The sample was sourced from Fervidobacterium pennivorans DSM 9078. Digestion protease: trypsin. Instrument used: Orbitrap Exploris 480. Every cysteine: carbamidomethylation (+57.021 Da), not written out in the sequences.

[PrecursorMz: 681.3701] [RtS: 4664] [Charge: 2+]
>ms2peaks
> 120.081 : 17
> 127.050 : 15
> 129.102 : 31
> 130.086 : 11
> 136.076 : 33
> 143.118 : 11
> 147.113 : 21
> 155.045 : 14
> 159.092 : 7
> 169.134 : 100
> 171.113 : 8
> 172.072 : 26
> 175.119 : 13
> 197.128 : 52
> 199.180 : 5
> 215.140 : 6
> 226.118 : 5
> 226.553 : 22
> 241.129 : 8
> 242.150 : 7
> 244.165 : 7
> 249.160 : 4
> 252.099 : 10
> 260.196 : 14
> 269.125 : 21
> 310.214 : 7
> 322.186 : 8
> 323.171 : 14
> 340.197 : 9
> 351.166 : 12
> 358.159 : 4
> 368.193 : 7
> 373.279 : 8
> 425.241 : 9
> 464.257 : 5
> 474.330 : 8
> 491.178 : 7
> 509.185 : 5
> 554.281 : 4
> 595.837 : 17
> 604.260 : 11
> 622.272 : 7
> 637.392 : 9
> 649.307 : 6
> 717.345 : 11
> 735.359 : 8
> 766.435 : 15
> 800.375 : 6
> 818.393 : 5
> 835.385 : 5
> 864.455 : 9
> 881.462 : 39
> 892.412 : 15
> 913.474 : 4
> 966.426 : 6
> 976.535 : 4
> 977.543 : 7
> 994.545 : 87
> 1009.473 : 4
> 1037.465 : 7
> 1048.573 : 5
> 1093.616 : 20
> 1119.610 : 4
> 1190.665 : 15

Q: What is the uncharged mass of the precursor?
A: Result 1360.726 Da; calc: (m/z − 1.00728) × 2.

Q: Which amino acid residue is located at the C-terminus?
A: Residue: lysine (K).

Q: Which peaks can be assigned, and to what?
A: 147.113 [y1], 260.196 [y2], 373.279 [y3], 474.330 [y4], 637.392 [y5], 766.435 [y6], 881.462 [y7], 994.545 [y8], 1093.616 [y9], 1190.665 [y10], 595.837 [y10^2+], 172.072 [b2], 269.125 [b3], 368.193 [b4], 129.102 [y1-H2O], 130.086 [y1-NH3], 976.535 [y8-H2O], 155.045 [b2-NH3], 252.099 [b3-NH3], 351.166 [b4-NH3], 241.129 [a3], 340.197 [a4], 169.134 [int. PV-CO], 197.128 [int. PV], 215.140 [int. TL], 310.214 [int. PVL], 358.159 [int. LDE], 425.241 [int. PVLD], 509.185 [int. DEYT], 554.281 [int. PVLDE], 717.345 [int. PVLDEY], 136.076 [imm. Y]

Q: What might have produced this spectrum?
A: GNPVLDEYTLLK, probability 0.99
Further peaks fit a co-eluting peptide: AVAAAINYDALIR (2+), giving 171.113 [b2], 175.119 [y1], 242.150 [b3], 864.455 [y7], 977.543 [y8], 1048.573 [y9], 1119.610 [y10]